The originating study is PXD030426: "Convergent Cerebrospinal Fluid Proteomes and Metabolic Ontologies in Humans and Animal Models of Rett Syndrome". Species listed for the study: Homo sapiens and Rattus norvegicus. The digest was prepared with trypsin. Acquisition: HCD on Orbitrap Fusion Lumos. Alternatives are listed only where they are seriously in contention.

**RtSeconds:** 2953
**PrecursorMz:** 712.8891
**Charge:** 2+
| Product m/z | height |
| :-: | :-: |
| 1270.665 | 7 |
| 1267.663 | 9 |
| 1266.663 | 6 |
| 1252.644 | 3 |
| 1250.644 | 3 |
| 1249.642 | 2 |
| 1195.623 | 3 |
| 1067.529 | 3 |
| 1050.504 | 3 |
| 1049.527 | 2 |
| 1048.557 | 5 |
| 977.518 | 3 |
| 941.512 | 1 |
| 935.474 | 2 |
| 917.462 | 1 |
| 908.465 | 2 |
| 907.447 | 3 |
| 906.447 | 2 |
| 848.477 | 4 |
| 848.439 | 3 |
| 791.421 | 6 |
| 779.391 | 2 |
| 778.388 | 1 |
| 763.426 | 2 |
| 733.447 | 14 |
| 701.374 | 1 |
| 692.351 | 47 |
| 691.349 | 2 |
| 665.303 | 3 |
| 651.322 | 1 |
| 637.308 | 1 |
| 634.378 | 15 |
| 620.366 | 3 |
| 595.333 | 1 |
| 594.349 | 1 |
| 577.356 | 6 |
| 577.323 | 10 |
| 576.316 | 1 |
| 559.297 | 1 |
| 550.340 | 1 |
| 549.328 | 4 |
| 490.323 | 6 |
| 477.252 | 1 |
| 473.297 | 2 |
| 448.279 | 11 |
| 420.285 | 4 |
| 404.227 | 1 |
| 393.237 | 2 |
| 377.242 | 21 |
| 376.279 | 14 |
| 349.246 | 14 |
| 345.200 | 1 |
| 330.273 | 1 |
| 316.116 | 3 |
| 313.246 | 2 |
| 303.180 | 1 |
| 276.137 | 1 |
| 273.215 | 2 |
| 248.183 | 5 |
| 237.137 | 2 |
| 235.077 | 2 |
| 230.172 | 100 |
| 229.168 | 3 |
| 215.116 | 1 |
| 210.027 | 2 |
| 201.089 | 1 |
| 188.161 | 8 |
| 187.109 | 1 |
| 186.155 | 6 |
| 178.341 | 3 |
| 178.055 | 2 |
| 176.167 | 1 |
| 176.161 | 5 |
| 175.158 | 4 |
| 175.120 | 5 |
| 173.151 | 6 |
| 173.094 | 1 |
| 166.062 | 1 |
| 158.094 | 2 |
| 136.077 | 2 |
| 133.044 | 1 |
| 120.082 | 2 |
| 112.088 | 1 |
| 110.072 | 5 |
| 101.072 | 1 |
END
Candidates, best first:
1. [TMT6plex]-FAEDVGSNK[TMT6plex] (highly likely)
Modified residues: a TMT 6/10/11-plex tag on the N-terminus and a TMT 6/10/11-plex tag on K9
Precursor error: -5.4 ppm
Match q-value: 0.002
Observed mass: 1423.764 Da
Stretches of unproven order: none
Identified fragments:
mz,ion
376.279,y1
490.323,y2
577.356,y3
634.378,y4
733.447,y5
848.477,y6
977.518,y7
1048.557,y8
377.242,b1
448.279,b2
577.323,b3
692.351,b4
791.421,b5
848.439,b6
935.474,b7
1049.527,b8
473.297,y2-NH3
917.462,b7-H2O
349.246,a1
420.285,a2
549.328,a3
763.426,a5
173.094,internal AE-CO
201.089,internal AE
316.116,internal AED
120.082,Imm-F
230.172,intact tag